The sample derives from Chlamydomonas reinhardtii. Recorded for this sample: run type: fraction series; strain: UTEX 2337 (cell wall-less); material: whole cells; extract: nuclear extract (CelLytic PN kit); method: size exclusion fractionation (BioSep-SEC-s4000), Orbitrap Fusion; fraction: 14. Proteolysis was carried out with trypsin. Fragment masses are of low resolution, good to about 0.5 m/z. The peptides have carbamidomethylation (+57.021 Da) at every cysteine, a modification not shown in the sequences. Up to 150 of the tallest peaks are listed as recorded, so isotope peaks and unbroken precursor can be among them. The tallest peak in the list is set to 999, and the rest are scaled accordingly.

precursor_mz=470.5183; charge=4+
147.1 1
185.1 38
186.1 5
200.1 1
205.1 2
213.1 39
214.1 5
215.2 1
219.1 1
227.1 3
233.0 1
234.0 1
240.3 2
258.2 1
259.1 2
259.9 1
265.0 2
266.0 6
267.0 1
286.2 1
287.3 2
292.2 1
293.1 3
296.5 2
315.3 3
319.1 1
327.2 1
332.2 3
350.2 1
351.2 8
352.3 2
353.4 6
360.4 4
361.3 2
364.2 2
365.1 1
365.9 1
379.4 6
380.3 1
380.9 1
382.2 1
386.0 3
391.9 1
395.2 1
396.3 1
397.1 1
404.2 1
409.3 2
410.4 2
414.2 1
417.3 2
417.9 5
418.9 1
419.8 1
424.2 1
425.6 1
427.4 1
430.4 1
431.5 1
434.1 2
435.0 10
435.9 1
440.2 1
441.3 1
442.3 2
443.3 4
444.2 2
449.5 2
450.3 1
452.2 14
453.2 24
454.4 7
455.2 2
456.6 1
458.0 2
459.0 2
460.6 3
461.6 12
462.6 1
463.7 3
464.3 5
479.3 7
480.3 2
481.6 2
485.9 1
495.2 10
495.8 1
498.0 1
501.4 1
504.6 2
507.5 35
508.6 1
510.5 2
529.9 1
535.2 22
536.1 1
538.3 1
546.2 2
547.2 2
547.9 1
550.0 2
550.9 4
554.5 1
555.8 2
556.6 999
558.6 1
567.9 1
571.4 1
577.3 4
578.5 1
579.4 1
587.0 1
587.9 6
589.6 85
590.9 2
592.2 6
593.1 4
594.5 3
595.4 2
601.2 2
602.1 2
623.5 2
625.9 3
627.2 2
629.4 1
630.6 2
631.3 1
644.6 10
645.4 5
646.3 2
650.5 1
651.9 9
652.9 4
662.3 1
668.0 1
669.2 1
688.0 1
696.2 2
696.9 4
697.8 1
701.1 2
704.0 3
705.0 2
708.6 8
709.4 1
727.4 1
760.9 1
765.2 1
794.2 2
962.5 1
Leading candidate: IVFIRPGM(ox)EDLIFGKK
Estimated probability: 0.90
Modified residues: oxidation on M8 | Calculated mass: 1878.0437 Da | Precursor error: +0.2 ppm | Matched intensity: 75% | Backbone bonds with an ion: 3 of 15 | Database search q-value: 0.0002 | Protein match: Large ribosomal subunit protein bL28c (CHLRE_06g265800v5, A8HWS8) | Position in protein: 163-178 | Organism: Chlamydomonas reinhardtii
Labelled peaks:
556.6,y14^3
589.6,y15^3
213.1,b2
185.1,a2
507.5,y13^3